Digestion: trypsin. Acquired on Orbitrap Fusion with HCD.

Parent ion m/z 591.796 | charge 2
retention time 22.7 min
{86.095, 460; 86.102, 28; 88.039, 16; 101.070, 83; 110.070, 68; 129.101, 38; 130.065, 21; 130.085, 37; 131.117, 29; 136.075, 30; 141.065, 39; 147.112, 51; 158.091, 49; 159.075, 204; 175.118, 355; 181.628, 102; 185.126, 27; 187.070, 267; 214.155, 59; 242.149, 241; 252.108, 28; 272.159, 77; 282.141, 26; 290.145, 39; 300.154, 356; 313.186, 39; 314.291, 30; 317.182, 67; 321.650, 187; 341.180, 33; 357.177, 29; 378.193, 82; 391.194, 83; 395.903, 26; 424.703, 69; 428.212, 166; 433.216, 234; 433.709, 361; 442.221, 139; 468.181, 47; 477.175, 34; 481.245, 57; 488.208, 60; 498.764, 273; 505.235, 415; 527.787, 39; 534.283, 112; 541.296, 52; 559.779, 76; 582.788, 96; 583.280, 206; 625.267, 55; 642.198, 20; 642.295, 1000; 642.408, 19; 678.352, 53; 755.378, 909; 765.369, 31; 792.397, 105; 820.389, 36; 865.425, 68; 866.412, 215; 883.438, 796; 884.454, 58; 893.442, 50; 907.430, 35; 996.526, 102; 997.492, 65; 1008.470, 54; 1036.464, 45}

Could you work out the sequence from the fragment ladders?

The neutral mass is 1181.577 Da for the 2+ precursor at m/z 591.796.

y ladder as read from the C-terminus, with water plus a proton (19.018) as the base:
y1 175.118: +156.100 = R
y2 290.145: +115.027 = D
y3 391.194: +101.049 = T
y4 505.235: +114.041 = N
y5 642.295: +137.060 = H
y6 755.378: +113.083 = L/I
y7 883.438: +128.060 = Q
y8 996.526: +113.088 = L/I
Subtract the last y ion from the whole peptide (MH+): 186.06 = tentatively A + D, or E + G, order unknown

The b-ion series, read from the N-terminus, with a start of 1.007 (one proton):
b 187.070: +186.063 = tentatively W, or A + D, or E + G, order unknown
b 300.154: +113.084 = L/I
b 428.212: +128.058 = Q
b 541.296: +113.084 = L/I
b 678.352: +137.056 = H
b 792.397: +114.045 = N
b 893.442: +101.045 = T
b 1008.470: +115.028 = D
Subtract the last b ion from the whole peptide (MH+, less water): 156.10 = R

These steps get as far as <gap 186.063>LQLHNTDR, leaving the gaps open. Each L may be isoleucine.

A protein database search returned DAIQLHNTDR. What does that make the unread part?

186.063 = DA (calculated 186.064)
The peptide's calculated mass is 1181.579 Da.

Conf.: 0.99
Ion assignments: y(1) at 175.118; y(2) at 290.145; y(3) at 391.194; y(4) at 505.235; y(5) at 642.295; y(5) 2+ at 321.650; y(6) at 755.378; y(6) 2+ at 378.193; y(7) at 883.438; y(7) 2+ at 442.221; y(8) at 996.526; y(8) 2+ at 498.764; y(9) 2+ at 534.283; b(2) at 187.070; b(3) at 300.154; b(4) at 428.212; b(5) at 541.296; b(6) at 678.352; b(7) at 792.397; b(8) at 893.442; b(9) at 1008.470; y(1)-NH3 at 158.091; y(4)-NH3 at 488.208; y(5)-NH3 at 625.267; y(7)-H2O at 865.425; y(7)-NH3 at 866.412; y(7)-H2O 2+ at 433.216; y(7)-NH3 2+ at 433.709; b(3)-H2O at 282.141; a(1) at 88.039; a(2) at 159.075; a(3) at 272.159; parent-H2O 2+ at 582.788; parent-NH3 2+ at 583.280; int(AI) at 185.126; int(IQ-CO) at 214.155; int(IQ) at 242.149; int(HN) at 252.108; int(AIQ) at 313.186; int(HNTD) at 468.181; imm. L/I at 86.095; imm. Q at 101.070; imm. H at 110.070